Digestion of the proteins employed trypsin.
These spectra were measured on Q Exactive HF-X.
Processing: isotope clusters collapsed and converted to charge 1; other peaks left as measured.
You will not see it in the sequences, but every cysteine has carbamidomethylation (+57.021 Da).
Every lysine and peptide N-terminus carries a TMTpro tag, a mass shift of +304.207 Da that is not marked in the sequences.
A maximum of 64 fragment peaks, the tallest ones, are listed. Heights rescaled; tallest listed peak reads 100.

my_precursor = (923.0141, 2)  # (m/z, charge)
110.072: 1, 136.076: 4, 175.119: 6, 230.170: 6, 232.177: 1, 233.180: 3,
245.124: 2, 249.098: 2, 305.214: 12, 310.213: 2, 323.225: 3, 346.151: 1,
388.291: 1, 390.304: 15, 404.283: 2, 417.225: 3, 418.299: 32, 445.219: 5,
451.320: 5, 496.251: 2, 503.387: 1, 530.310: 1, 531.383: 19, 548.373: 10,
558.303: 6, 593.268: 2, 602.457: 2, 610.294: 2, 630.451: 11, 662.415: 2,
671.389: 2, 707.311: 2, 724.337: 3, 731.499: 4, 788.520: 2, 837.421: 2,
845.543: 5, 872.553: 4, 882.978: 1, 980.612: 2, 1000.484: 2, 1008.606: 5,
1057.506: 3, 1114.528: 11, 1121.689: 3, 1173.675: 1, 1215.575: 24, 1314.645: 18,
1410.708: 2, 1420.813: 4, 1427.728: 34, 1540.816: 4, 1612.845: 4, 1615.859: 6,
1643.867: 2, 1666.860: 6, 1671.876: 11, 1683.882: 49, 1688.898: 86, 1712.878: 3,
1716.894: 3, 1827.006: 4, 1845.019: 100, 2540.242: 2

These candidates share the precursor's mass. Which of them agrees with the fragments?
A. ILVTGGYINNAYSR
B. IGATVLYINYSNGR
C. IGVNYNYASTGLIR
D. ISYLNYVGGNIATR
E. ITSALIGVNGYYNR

Final answer: A, ILVTGGYINNAYSR. Matched b and y ions: 20 for A, 3 for B, 3 for C, 3 for D and 3 for E.

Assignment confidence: very strong, 99%
Fragment ions: 136.076 = Imm-Y | 175.119 = y1+ | 245.124 = y2-NH3+ | 305.214 = intact tag | 390.304 = a1+ | 418.299 = b1+ | 496.251 = y4+ | 503.387 = a2+ | 531.383 = b2+ | 593.268 = y5-NH3+ | 602.457 = a3+ | 610.294 = y5+ | 630.451 = b3+ | 707.311 = y6-NH3+ | 724.337 = y6+ | 731.499 = b4+ | 788.520 = b5+ | 837.421 = y7+ | 845.543 = b6+ | 980.612 = a7+ | 1000.484 = y8+ | 1008.606 = b7+ | 1057.506 = y9+ | 1114.528 = y10+ | 1121.689 = b8+ | 1215.575 = y11+ | 1314.645 = y12+ | 1410.708 = y13-NH3+ | 1420.813 = b11+ | 1427.728 = y13+ | 1845.019 = parent+